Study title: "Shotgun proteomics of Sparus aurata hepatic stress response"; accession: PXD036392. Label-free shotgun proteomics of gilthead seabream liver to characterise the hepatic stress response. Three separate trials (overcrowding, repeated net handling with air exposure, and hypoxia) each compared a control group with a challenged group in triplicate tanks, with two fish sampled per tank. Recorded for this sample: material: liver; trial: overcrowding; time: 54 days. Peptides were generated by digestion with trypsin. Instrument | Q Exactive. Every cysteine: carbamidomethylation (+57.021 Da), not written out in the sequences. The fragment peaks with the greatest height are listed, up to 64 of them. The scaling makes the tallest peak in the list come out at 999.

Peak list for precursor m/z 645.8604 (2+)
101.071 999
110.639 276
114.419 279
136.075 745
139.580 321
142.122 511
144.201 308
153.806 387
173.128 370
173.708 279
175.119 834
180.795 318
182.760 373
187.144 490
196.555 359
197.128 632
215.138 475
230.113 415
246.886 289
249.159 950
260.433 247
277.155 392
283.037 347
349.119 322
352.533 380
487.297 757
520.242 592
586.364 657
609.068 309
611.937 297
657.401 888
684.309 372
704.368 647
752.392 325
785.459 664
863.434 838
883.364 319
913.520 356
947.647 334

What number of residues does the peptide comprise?
Residues: 11.

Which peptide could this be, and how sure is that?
{"YLTQQAVALQR": "99%"}

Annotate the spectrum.
imm Q	101.071
imm Y	136.075
y1	175.119
a2	249.159
b2	277.155
y4	487.297
y5	586.364
y6	657.401
y7	785.459
y8	913.520

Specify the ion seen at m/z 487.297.
The signal at m/z 487.297 corresponds to y4, namely the last 4 residues (ALQR), charge 1+.

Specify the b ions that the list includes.
b2.

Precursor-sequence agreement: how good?
That is an error of -2.3 ppm, since the calculated m/z is 645.8619.

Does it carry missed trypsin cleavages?
It has none.